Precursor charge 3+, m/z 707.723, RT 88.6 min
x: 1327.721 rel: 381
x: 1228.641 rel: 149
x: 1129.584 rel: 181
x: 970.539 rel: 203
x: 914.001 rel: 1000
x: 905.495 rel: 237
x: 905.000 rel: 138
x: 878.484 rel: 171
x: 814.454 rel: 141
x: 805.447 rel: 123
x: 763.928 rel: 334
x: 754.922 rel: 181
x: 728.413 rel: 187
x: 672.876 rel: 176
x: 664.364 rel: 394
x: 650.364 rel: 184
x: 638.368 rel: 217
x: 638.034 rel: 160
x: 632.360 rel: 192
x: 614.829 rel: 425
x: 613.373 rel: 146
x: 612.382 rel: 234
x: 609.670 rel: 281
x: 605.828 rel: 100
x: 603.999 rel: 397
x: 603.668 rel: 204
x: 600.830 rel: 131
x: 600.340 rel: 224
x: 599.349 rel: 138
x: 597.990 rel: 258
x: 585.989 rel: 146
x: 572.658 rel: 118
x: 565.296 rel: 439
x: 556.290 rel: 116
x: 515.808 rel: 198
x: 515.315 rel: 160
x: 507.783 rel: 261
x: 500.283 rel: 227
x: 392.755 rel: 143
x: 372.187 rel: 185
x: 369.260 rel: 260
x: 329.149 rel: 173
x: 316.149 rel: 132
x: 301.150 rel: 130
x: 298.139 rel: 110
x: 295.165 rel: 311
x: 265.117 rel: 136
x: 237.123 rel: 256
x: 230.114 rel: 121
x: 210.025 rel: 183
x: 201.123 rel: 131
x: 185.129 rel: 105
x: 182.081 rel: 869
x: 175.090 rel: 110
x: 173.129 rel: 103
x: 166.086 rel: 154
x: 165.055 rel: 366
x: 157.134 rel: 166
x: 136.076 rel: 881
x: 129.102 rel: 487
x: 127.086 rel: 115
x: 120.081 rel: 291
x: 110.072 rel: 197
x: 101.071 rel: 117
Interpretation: RIVKDSLSDDVVKATQAIY
Confidence: 99%
Modifications: none; Molecular formula: C93H157N25O31; Cleavages seen: 12 of 18; Organism: Homo sapiens; Observed mass: 2120.147 Da
Annotated peaks:
182.08: y1
295.17: y2
369.26: b3
612.38: b5
507.78: b9++
1129.58: b10
565.30: b10++
1228.64: b11
614.83: b11++
1327.72: b12
664.36: b12++
728.41: b13++
763.93: b14++
814.45: b15++
878.48: b16++
914.00: b17++
970.54: b18++
127.09: b2-NH3++
556.29: b10-H2O++
605.83: b11-H2O++
754.92: b14-H2O++
805.45: b15-H2O++
905.00: b17-H2O++
905.50: b17-NH3++
157.13: int(AI-CO)
173.13: int(SL-CO)
185.13: int(AI)
201.12: int(SL)
230.11: int(TQ)
298.14: int(DSL-H2O)
301.15: int(ATQ)
316.15: int(DSL)
372.19: int(ATQA)
101.07: imm(Q)
136.08: imm(Y)

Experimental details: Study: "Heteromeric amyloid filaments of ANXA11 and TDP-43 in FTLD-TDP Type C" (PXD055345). The analysed material came from Homo sapiens. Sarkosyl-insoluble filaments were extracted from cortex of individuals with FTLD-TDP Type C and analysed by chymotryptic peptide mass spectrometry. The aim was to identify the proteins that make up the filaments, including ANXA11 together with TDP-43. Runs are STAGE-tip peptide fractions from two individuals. Conditions of this sample: material: prefrontal cortex, sarkosyl-insoluble filament extract; clinical group: FTLD-TDP type C; extract: sarkosyl-insoluble, chymotrypsin digest; fraction: 1. The protease here was chymotrypsin. Spectra from Q Exactive Plus, fragmentation method HCD.